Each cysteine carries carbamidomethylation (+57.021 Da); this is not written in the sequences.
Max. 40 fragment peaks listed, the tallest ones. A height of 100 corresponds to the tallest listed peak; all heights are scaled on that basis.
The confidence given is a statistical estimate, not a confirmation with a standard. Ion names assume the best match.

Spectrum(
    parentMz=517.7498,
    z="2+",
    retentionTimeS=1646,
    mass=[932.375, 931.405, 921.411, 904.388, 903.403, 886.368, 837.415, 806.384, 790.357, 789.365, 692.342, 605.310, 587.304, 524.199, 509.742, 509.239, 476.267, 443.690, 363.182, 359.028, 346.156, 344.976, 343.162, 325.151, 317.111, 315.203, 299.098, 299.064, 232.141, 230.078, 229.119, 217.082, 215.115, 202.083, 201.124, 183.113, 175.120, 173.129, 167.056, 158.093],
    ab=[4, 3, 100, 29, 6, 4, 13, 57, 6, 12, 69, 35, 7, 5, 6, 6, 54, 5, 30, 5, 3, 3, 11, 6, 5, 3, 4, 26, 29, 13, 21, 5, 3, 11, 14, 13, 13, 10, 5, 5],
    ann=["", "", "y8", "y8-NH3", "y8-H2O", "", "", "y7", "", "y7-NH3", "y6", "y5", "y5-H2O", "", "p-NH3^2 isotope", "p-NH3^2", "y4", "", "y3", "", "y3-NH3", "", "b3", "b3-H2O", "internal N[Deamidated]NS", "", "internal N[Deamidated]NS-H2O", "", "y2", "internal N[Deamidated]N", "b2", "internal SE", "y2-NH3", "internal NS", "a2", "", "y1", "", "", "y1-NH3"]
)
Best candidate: LN[Deamidated]NSELMGR, 99%
PTMs: deamidation on N2; Molecular formula: C41H71N13O16S; Calculated mass: 1033.4862 Da; Precursor error: -1.2 ppm; Backbone bonds with an ion: 8 of 8; Protein match: RNA-binding protein 34 (RBM34, P42696); Taxon: Homo sapiens; Neutral mass: 1033.485 Da; Order taken from the database: none

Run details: Species: Homo sapiens. Digestion of the proteins employed trypsin. The data were collected using HCD fragmentation.